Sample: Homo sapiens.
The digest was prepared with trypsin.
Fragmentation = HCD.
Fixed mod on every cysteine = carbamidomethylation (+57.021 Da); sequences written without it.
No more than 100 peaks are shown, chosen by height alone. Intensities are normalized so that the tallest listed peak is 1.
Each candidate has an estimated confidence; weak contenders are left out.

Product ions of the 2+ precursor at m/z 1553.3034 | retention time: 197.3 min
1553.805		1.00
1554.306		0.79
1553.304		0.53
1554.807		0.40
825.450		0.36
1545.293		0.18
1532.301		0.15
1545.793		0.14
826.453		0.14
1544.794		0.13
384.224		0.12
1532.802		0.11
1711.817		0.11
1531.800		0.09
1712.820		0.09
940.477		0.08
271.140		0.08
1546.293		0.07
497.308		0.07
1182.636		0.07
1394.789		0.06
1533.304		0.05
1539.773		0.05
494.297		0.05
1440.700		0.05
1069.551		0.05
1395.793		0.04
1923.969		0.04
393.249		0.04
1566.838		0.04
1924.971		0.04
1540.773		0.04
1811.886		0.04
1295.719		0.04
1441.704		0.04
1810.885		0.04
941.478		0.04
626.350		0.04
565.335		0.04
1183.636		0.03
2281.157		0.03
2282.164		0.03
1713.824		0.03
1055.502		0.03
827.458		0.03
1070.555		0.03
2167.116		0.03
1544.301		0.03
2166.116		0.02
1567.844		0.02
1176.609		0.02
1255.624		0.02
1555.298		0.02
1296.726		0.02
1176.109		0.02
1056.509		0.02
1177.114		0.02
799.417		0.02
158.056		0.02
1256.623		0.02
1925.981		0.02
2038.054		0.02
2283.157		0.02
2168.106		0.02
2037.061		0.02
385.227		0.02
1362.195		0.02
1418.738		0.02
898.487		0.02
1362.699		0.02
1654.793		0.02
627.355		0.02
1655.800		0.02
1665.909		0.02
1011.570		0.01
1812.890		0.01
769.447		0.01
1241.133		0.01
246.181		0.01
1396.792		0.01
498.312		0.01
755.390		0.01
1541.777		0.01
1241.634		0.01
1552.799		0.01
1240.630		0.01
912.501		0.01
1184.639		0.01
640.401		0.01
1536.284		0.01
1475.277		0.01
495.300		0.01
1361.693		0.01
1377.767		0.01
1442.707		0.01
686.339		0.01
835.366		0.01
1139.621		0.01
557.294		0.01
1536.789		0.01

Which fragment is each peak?
158.056 [b1] | 246.181 [y2] | 271.140 [b2] | 384.224 [b3] | 385.227 [b3 iso1] | 393.249 [y3] | 494.297 [y4] | 495.300 [y4 iso1] | 497.308 [b4] | 498.312 [b4 iso1] | 565.335 [y5] | 626.350 [b5] | 627.355 [b5 iso1] | 755.390 [b6] | 825.450 [y7] | 826.453 [y7 iso1] | 827.458 [y7 iso2] | 940.477 [y8] | 941.478 [y8 iso1] | 1055.502 [y9] | 1056.509 [y9 iso1] | 1069.551 [b9] | 1070.555 [b9 iso1] | 1176.109 [y22(2+)] | 1176.609 [y22(2+) iso1] | 1177.114 [y22(2+) iso2] | 1182.636 [b10] | 1183.636 [b10 iso1] | 1184.639 [b10 iso2] | 1240.630 [y23(2+)] | 1241.133 [y23(2+) iso1] | 1241.634 [y23(2+) iso2] | 1255.624 [y11] | 1256.623 [y11 iso1] | 1295.719 [b11] | 1296.726 [b11 iso1] | 1361.693 [y25(2+)] | 1362.195 [y25(2+) iso1] | 1362.699 [y25(2+) iso2] | 1377.767 [b12-NH3] | 1394.789 [b12] | 1395.793 [b12 iso1] | 1396.792 [b12 iso2] | 1440.700 [y13] | 1441.704 [y13 iso1] | 1442.707 [y13 iso2] | 1539.773 [y14] | 1540.773 [y14 iso1] | 1541.777 [y14 iso2] | 1544.301 [precursor-H2O(2+)] | 1544.794 [precursor-NH3(2+)] | 1545.293 [precursor-NH3(2+) iso1] | 1545.793 [precursor-NH3(2+) iso2] | 1546.293 [precursor-NH3(2+) iso3] | 1553.304 [precursor(2+)] | 1553.805 [precursor(2+) iso1] | 1554.306 [precursor(2+) iso2] | 1554.807 [precursor(2+) iso3] | 1566.838 [b14] | 1567.844 [b14 iso1] | 1654.793 [y15] | 1655.800 [y15 iso1] | 1665.909 [b15] | 1711.817 [y16] | 1712.820 [y16 iso1] | 1713.824 [y16 iso2] | 1810.885 [y17] | 1811.886 [y17 iso1] | 1812.890 [y17 iso2] | 1923.969 [y18] | 1924.971 [y18 iso1] | 1925.981 [y18 iso2] | 2037.061 [y19] | 2038.054 [y19 iso1] | 2166.116 [b20] | 2167.116 [b20 iso1] | 2168.106 [b20 iso2] | 2281.157 [b21] | 2282.164 [b21 iso1] | 2283.157 [b21 iso2]

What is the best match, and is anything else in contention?
[Carbamyl]-NIILEEGKEILVGDVGQTVDDPYATFVK (0.99)

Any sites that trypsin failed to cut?
After K8; 1 in total.